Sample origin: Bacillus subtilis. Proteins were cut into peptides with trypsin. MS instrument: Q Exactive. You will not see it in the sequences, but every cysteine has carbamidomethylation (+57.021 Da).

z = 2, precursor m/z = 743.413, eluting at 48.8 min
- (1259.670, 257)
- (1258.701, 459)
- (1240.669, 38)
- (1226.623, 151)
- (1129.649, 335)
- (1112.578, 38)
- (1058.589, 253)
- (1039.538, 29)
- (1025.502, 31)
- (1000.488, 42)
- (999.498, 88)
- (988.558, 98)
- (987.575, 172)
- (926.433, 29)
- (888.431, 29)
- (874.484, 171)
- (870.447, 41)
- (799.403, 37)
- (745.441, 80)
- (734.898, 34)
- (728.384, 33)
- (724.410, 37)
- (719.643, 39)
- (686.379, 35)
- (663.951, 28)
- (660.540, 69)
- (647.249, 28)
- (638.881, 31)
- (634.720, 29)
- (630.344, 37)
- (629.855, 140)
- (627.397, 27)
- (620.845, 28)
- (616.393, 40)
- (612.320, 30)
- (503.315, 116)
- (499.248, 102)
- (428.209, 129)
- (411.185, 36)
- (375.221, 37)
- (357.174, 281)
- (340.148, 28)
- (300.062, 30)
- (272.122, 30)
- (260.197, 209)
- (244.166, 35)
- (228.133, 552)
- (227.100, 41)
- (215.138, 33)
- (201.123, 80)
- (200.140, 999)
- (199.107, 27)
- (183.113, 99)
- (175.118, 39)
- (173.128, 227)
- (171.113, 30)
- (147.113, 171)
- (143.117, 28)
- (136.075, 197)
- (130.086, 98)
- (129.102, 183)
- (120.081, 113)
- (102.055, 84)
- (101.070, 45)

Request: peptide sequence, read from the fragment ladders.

Precursor m/z 743.413, charge 2+, neutral mass 1484.811 Da.

y ladder from the C-terminus, baseline water + proton = 19.018:
y1 147.113: +128.095 = K
y2 260.197: +113.084 = L/I
y3 375.221: +115.024 = D
y4 503.315: +128.094 = K
y5 616.393: +113.078 = L/I
y6 745.441: +129.048 = E
y7 874.484: +129.043 = E
y8 987.575: +113.091 = L/I
y10 1129.649: +142.074 = a gap consistent with A + A
y11 1258.701: +129.052 = E
Final y -> MH+: 227.12 = maybe L/I + N, or Q + V; order not shown

b series, read from the N-terminus, starting from a proton (1.007):
b2 228.133: +227.126 = maybe A + R, or L/I + N, or Q + V; order not shown
b3 357.174: +129.041 = E
b4 428.209: +71.035 = A
b5 499.248: +71.039 = A
b6 612.320: +113.072 = L/I
b? 1226.623: +614.303 = residues left unassigned
Last b -> MH+ - H2O (whole peptide): 241.19 = maybe K + L/I; order not shown

The steps fix <227.126>EAALEELKDLK, where a mass stands for residues that they leave open. Mass does not tell L from I, so L stands for either.

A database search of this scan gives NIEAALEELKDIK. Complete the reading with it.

Gap 227.126 -> NI (227.127)
Total: 1484.809 Da calculated, 1484.811 Da from the precursor.

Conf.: 99%
Fragment assignments: 200.140 [a(2)], 228.133 [b(2)], 1258.701 [y(11)], 1129.649 [y(10)], 357.174 [b(3)], 1058.589 [y(9)], 260.197 [y(2)], 129.102 [y(1)-H2O], 987.575 [y(8)], 874.484 [y(7)], 147.113 [y(1)], 1226.623 [b(11)], 629.855 [y(11)++], 428.209 [b(4)], 503.315 [y(4)], 499.248 [b(5)], 130.086 [y(1)-NH3], 102.055 [imm E], 745.441 [y(6)], 616.393 [y(5)], 1240.669 [y(11)-H2O], 375.221 [y(3)], 411.185 [b(4)-NH3], 686.379 [y(12)++], 734.898 [precursor-NH3++], 272.122 [int(EAA)], 612.320 [b(6)], 340.148 [b(3)-NH3], 620.845 [y(11)-H2O++]